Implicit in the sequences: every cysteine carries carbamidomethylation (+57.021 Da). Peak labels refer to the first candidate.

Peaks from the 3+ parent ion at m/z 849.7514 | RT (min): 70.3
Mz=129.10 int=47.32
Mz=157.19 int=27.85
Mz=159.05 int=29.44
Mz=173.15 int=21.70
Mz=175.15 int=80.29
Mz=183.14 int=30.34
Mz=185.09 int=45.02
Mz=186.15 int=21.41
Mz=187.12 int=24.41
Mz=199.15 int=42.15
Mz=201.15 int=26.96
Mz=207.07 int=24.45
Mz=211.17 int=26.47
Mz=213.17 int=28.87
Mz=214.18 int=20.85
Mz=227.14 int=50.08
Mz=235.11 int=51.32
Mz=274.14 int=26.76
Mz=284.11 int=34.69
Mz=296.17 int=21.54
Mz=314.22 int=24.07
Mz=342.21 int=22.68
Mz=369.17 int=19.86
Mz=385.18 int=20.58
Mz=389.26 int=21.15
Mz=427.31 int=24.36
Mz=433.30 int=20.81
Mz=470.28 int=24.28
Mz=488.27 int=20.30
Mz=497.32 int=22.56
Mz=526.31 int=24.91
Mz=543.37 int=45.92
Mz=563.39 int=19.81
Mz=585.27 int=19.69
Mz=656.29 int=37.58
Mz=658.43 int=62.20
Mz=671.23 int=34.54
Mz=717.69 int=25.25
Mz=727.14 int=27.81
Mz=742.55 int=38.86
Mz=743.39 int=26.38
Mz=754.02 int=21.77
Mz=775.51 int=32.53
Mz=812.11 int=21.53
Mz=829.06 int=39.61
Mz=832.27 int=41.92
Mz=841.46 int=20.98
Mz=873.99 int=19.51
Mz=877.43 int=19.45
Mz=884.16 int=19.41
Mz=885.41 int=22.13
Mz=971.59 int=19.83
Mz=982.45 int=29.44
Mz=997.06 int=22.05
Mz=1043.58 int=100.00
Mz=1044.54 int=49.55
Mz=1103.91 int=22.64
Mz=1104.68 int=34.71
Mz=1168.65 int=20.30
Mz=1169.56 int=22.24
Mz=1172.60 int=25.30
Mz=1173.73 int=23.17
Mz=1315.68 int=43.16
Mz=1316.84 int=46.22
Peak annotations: y1+ at 175.15, y15++ at 832.27, b4+ at 427.31, b10+ at 1172.60, y1-H2O+ at 157.19, y3-NH3+ at 342.21, y16-H2O++ at 873.99, b2-H2O+ at 211.17, a2+ at 201.15, b10+ isotope at 1173.73
Best candidate: LDTPDLQTCQIEAPFASAETIAR, low
Observed mass: 2546.232 Da

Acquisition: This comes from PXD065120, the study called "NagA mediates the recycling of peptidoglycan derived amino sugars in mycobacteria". Biological source: Mycolicibacterium smegmatis. Experimental condition: material: whole cells; medium: Middlebrook 7H9; time: mid-exponential phase (OD600 0.8); genotype: nagA deletion mutant. Proteins were cut into peptides with trypsin. These spectra were measured on Orbitrap Fusion. Expect fragment mass errors of up to 0.5 m/z.